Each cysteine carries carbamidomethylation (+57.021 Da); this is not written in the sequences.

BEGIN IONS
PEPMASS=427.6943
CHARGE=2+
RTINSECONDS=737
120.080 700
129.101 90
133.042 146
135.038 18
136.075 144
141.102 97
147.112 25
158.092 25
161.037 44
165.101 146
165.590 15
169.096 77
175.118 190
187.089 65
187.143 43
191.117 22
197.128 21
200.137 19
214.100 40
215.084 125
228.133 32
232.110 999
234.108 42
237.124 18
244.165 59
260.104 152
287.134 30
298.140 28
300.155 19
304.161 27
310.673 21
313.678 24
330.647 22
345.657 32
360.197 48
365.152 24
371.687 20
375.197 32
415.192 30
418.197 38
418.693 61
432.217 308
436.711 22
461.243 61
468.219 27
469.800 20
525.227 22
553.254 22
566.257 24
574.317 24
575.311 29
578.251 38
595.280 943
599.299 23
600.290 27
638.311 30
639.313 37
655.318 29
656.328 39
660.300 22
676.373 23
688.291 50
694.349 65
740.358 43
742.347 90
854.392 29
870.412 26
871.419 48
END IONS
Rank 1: CVYGAER
ID confidence: secure
Runners-up: none found
PTMs: only the fixed ones; Formula: C35H55N11O12S; Error: -1.4 ppm; Explained intensity: 54%; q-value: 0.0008; Source protein: N-alpha-acetyltransferase 16, NatA auxiliary subunit (hpo-29, Q8WTL6); Taxon: Caenorhabditis elegans
Assignments:
mz,ion
232.110,a2
595.280,y5
432.217,y4
175.118,y1
260.104,b2
133.042,a1
136.075,immonium Y
694.349,y6
418.693,prec-H2O^2
578.251,y5-NH3
375.197,y3
415.192,y4-NH3
287.134,y2-NH3
298.140,y5^2
304.161,y2
158.092,y1-NH3

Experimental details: Organism of origin: Caenorhabditis elegans. Conditions of this sample: material: embryos; treatment: heat stress (26 °C); extract: GFP-Trap immunoprecipitation. Protease used: trypsin. Acquisition details: instrument Orbitrap Exploris 480, fragmentation HCD.